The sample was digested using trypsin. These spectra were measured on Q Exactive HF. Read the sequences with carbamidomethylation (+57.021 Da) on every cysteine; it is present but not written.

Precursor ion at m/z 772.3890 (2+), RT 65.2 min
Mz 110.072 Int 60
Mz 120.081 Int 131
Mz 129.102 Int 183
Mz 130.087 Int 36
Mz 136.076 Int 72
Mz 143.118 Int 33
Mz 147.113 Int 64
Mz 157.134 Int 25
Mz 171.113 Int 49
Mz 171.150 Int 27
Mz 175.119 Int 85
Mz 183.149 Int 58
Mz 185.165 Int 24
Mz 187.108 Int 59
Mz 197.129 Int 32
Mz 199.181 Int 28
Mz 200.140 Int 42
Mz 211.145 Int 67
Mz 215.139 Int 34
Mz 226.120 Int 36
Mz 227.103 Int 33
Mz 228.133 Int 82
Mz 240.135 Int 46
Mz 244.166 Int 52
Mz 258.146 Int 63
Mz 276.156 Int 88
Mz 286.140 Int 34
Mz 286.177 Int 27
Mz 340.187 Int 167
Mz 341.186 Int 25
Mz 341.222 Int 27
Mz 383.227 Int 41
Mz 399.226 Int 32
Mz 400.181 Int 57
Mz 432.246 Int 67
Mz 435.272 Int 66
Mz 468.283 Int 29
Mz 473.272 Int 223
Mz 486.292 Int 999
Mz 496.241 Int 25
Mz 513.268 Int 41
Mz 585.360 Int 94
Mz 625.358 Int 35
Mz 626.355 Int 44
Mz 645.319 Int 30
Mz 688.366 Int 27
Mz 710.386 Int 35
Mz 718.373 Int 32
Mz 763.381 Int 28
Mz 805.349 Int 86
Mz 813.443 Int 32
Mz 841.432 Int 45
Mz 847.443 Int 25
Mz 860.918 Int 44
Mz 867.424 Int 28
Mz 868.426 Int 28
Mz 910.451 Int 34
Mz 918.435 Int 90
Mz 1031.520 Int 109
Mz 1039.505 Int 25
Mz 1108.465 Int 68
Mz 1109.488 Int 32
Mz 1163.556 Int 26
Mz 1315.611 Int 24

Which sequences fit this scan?
GDINILICGDPGTAK
Confidence in the match: 0.90
Alternatives: n/a

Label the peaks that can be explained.
y5 = 473.272 | y1-H2O = 129.102 | y10 = 1031.520 | y9 = 918.435 | y8 = 805.349 | y1 = 147.113 | a3 = 258.146 | b4 = 400.181 | b6 = 626.355 | y2-H2O = 200.140 | b5 = 513.268 | y1-NH3 = 130.087 | b3 = 286.140 | y7 = 645.319 | p-H2O(2+) = 763.381 | b5-NH3 = 496.241

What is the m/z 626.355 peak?
m/z 626.355 = b6; the first 6 residues (GDINIL), charge 1+.

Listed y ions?
y1, y5, y7, y8, y9 and y10.

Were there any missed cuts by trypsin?
No missed cleavages.